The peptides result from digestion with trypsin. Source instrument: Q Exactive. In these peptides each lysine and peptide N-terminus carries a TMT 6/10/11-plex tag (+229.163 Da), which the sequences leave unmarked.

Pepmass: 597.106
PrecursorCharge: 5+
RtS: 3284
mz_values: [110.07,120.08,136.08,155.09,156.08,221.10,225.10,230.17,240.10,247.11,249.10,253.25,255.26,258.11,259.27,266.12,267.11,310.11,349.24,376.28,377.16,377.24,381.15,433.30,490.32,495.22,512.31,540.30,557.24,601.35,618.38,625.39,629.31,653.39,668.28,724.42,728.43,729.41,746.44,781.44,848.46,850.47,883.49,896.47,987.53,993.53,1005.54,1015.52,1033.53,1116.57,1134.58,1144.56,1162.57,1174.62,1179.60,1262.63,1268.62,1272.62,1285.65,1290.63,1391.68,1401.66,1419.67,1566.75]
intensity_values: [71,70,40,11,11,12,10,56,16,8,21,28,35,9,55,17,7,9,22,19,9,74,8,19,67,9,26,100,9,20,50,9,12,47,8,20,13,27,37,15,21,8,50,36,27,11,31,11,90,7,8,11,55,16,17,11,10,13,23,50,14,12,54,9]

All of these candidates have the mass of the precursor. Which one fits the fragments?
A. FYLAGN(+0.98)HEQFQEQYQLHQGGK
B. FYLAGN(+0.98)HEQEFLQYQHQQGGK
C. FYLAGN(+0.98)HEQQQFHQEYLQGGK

B, i.e. FYLAGN(+0.98)HEQEFLQYQHQQGGK.

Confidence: 99%
Peak annotations:
540.30 → b2
1033.53 → b7
377.24 → b1
110.07 → imm(H)
120.08 → imm(F)
490.32 → y3
230.17 → intact tag
1162.57 → b8
1419.67 → b10
1290.63 → b9
883.49 → y6
618.38 → y4
653.39 → b3
136.08 → imm(Y)
746.44 → y5
896.47 → b6
1005.54 → a7
729.41 → y5-NH3
512.31 → a2
1285.65 → y9-NH3
349.24 → a1
249.10 → int(HE-H2O)
724.42 → b4
601.35 → y4-NH3
376.28 → y1
433.30 → y2
266.12 → int(QH)
1174.62 → y8
240.10 → int(EQ-H2O)
781.44 → b5
1391.68 → a10
1272.62 → b9-H2O
1401.66 → b10-H2O
1262.63 → a9
1015.52 → b7-H2O
1144.56 → b8-H2O
310.11 → int(GN(+0.98)H)
258.11 → int(EQ)
1566.75 → b11
625.39 → a3
557.24 → int(QYQH)
1134.58 → a8
381.15 → int(AGN(+0.98)H)
267.11 → int(HE)